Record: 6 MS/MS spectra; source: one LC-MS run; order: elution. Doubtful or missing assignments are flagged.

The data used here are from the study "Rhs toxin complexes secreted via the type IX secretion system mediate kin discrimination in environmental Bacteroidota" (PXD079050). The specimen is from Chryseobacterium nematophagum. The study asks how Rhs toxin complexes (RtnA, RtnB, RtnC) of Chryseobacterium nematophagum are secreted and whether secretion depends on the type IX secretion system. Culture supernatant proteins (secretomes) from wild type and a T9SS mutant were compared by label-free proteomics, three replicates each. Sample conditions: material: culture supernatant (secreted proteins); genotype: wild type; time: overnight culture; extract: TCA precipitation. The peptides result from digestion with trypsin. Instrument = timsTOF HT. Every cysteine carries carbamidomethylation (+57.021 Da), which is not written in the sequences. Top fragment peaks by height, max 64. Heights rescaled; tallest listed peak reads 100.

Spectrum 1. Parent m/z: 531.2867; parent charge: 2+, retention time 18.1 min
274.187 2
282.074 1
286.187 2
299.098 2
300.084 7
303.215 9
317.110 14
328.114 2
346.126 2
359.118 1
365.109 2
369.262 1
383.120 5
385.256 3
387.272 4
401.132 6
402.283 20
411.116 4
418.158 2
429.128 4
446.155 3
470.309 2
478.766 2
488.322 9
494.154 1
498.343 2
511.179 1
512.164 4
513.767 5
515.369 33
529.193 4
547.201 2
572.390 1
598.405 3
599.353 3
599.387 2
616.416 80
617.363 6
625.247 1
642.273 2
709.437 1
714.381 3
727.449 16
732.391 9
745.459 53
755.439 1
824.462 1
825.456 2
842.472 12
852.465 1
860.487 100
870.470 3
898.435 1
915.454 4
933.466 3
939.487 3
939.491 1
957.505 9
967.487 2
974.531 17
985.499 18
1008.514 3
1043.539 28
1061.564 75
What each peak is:
303.215	y2 +RK
402.283	y3 +V
515.369	y4 +I
616.416	y5 +T
745.459	y6 +Q[Deamidated]
860.487	y7 +D
974.531	y8 +N
317.110	b3 +SND
446.155	b4 +Q[Deamidated]
547.201	b5 +T
915.454	b8 +IVR
286.187	y2-NH3
385.256	y3-NH3
498.343	y4-NH3
598.405	y5-H2O
599.387	y5-NH3
727.449	y6-H2O
842.472	y7-H2O
957.505	y8-NH3
478.766	y8-H2O²⁺
299.098	b3-H2O
300.084	b3-NH3
429.128	b4-NH3
529.193	b5-H2O
642.273	b6-H2O
898.435	b8-NH3
418.158	a4
1061.564	precursor
328.114	internal DQ[Deamidated]T-H2O
346.126	internal DQ[Deamidated]T
359.118	internal NDQ[Deamidated]
369.262	internal IVR
470.309	internal TIVR
Best candidate: SNDQ[Deamidated]TIVRK
Confidence in the match: 0.99
Modifications: deamidation on Q4; Elemental formula: C43H76N14O17; Precursor error: +7.1 ppm; Cleavages seen: 8 of 8; Precursor neutral mass: 1060.559 Da

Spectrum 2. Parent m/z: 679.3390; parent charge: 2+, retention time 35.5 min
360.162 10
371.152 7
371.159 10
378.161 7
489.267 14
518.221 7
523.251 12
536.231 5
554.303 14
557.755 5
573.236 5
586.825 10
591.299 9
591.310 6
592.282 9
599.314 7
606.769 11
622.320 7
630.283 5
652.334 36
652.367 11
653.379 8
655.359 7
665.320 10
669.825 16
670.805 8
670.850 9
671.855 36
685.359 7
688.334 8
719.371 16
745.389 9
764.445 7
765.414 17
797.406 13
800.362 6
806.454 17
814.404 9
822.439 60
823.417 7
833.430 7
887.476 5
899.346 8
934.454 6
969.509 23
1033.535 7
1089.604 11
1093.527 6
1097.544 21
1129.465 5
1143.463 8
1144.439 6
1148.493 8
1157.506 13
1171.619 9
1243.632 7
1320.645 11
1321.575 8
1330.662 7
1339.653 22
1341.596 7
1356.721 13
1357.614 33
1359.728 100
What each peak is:
489.267	y5
652.334	y6 +Y
765.414	y7 +I
822.439	y8 +G
969.509	y9 +F
536.231	b5
591.299	y11-H2O²⁺
371.159	b4-H2O
518.221	b5-H2O
688.334	b7-H2O
Best candidate: TGTEFGIYGQ[Deamidated]GVK
Confidence in the match: 0.85
Modifications: deamidation on Q10; Elemental formula: C61H92N14O21; Precursor error: +5.4 ppm; Cleavages seen: 5 of 12; Precursor neutral mass: 1356.663 Da

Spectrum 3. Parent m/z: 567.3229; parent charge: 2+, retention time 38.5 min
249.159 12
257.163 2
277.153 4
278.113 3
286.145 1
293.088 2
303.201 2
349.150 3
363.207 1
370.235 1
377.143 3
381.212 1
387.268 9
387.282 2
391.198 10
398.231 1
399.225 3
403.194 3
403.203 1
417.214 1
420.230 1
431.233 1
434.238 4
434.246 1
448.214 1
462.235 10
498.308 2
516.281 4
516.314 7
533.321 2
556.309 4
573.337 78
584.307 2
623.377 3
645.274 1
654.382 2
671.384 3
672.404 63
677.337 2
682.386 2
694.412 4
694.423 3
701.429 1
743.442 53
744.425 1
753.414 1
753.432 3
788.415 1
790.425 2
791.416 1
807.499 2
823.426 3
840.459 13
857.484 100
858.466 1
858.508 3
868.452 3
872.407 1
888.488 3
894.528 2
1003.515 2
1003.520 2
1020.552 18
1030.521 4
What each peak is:
387.268	y3 +LVR
516.314	y4 +Q[Deamidated]
573.337	y5 +G
672.404	y6 +V
743.442	y7 +A
857.484	y8 +N
1020.552	y9 +Y
277.153	b2 +LY
391.198	b3 +N
462.235	b4 +A
257.163	y2-NH3
556.309	y5-NH3
840.459	y8-NH3
1003.520	y9-NH3
249.159	a2
363.207	a3
434.238	a4
278.113	internal YN
349.150	internal YNA
399.225	internal VGQ[Deamidated]L
Best candidate: LYNAVGQ[Deamidated]LVR
Confidence in the match: 0.99
Modifications: deamidation on Q7; Elemental formula: C51H84N14O15; Precursor error: +6.3 ppm; Cleavages seen: 7 of 9; Precursor neutral mass: 1132.631 Da

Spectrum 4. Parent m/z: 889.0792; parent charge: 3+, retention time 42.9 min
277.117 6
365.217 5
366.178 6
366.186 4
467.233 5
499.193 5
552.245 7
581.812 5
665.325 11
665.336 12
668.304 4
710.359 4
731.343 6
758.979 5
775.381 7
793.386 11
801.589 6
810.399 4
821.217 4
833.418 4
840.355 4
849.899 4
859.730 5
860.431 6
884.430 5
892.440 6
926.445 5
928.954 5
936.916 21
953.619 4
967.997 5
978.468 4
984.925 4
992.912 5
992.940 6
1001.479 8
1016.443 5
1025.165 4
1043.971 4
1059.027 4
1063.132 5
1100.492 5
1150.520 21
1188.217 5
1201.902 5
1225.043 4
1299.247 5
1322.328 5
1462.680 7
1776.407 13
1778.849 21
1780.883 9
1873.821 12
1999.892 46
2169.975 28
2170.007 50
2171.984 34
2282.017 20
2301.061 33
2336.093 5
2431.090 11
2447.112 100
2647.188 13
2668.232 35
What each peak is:
581.812	y10²⁺
1462.680	y13 +DAN
936.916	y16²⁺ +SCY
1150.520	y20²⁺
2447.112	y21 +F
366.178	b3 +AFF
552.245	b5 +EG
665.325	b6 +L
793.386	b7 +Q
665.336	y12-H2O²⁺
2282.017	y20-H2O
775.381	b7-H2O
Best candidate: AFFEGLQSCYDANNSEESKN[Deamidated]IIK
Confidence in the match: 0.35
Other contenders: AFFEGLQSCYDANN[Deamidated]SEESKNIIK [0.25]; AFFEGLQSCYDAN[Deamidated]NSEESKNIIK [0.25]
These differ only in where the modification sits.
Precursor neutral mass: 2664.216 Da

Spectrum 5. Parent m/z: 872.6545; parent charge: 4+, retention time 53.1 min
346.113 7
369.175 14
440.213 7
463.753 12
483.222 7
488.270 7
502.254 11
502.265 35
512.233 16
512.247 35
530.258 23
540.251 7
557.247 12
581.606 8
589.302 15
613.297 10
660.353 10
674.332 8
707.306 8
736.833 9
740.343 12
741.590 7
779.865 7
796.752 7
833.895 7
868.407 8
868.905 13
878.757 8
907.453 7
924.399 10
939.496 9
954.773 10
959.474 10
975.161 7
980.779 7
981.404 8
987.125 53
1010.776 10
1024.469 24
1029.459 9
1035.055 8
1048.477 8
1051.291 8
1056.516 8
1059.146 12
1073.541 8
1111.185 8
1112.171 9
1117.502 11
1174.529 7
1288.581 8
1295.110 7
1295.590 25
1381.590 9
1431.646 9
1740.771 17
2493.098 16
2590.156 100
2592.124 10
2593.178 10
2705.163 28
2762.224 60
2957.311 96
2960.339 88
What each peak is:
674.332	y5
557.247	y14³⁺
1740.771	y15 +A
2493.098	y21
2590.156	y22 +P
1295.590	y22²⁺
2705.163	y23 +D
2762.224	y24 +G
1381.590	y24²⁺
1029.459	y28³⁺
1111.185	y31³⁺ +TGS
530.258	b7
512.247	b7-H2O
502.265	a7
868.407	precursor-NH3⁴⁺
369.175	internal PVGD
613.297	internal PVGDPF
Best candidate: GVTGSGAPVGDPFDIDYVAHEMGHQ[Deamidated]FGANHTFR
Confidence in the match: 0.75
Precursor neutral mass: 3486.589 Da

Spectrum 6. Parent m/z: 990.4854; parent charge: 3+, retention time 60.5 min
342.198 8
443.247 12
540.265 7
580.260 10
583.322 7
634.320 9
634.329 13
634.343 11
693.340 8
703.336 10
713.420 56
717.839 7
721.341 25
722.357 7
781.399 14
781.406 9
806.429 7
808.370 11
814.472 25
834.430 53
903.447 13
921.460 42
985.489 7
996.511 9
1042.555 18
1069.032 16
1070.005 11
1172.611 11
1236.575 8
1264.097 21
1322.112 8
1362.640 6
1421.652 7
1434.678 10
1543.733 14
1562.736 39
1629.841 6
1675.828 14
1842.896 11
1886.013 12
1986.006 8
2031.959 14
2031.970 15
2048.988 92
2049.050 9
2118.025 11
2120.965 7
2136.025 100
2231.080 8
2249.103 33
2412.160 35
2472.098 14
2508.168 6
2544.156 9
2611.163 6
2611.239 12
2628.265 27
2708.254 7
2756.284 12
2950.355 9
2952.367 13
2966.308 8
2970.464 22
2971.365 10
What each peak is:
713.420	y6
814.472	y7 +T
1172.611	y10 +Q[Deamidated]TQ
1434.678	y12 +DM[Oxidation]
717.839	y12²⁺
1562.736	y13 +Q
1675.828	y14 +I
2048.988	y17 +PEF
2136.025	y18 +S
2249.103	y19 +L
2412.160	y20 +Y
1264.097	y21²⁺ +D
2628.265	y22 +T
342.198	b3 +DIL
443.247	b4 +T
721.341	b6 +DY
834.430	b7 +L
921.460	b8 +S
2611.163	b22
2031.959	y17-NH3
2118.025	y18-H2O
2231.080	y19-H2O
2611.239	y22-NH3
1362.640	y23-NH3²⁺
540.265	b5-H2O
703.336	b6-H2O
903.447	b8-H2O
806.429	a7
Best candidate: DILTDYLSPEFIQDM[Oxidation]Q[Deamidated]TQTPEQIVK
Confidence in the match: 0.50
Other contenders: DILTDYLSPEFIQDM[Oxidation]QTQ[Deamidated]TPEQIVK [0.45]
These differ only in where the modification sits.
Precursor neutral mass: 2968.434 Da